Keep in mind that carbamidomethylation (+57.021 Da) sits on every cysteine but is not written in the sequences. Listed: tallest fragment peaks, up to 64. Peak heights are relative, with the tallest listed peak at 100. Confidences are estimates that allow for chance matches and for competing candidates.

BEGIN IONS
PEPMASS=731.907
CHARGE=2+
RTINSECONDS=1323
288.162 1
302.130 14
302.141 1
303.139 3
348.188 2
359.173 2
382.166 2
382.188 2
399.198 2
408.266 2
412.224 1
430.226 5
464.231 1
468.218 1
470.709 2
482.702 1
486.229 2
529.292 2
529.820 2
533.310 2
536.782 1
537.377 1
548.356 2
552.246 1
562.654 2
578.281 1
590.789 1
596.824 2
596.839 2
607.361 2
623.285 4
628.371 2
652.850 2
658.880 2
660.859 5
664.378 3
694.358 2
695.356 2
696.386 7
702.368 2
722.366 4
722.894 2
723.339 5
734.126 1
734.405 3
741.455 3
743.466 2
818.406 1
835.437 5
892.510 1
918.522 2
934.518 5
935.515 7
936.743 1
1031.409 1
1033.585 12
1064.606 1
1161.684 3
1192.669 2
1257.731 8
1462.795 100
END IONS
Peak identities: 302.130 [y3 +PGE], 430.226 [y4 +K], 529.292 [y5 +V], 628.371 [y6 +V], 741.455 [y7 +I], 1064.606 [y10 +SHV], 1192.669 [y12 +GA], 596.839 [y12++], 660.859 [y13++ +Q], 696.386 [y14++ +A], 399.198 [b5], 486.229 [b6 +S], 623.285 [b7 +H], 722.366 [b8 +V], 835.437 [b9 +I], 934.518 [b10 +V], 1033.585 [b11 +V], 1161.684 [b12 +K], 412.224 [y4-H2O], 382.166 [b5-NH3], 468.218 [b6-H2O], 303.139 [b7-H2O++], 818.406 [b9-NH3], 694.358 [a8], 722.894 [precursor-H2O++], 1462.795 [precursor]
Sequence: AAQGASHVIVVKPGE
Certainty: 99%
Alternatives: -
Modified residues: none; Formula: C64H107N19O20; Calculated monoisotopic mass: 1461.7940 Da; Explained intensity: 73%; Backbone bonds with an ion: 11 of 14; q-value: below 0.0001; Taxon: Caulobacter vibrioides; Termini: one end was not made by the enzyme; Order not fixed by the main ion series: G4-A5, P13-E15

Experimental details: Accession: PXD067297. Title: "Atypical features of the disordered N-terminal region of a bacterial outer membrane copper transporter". The sample was obtained from Caulobacter vibrioides NA1000. The protease here was trypsin. Which instrument? timsTOF Pro.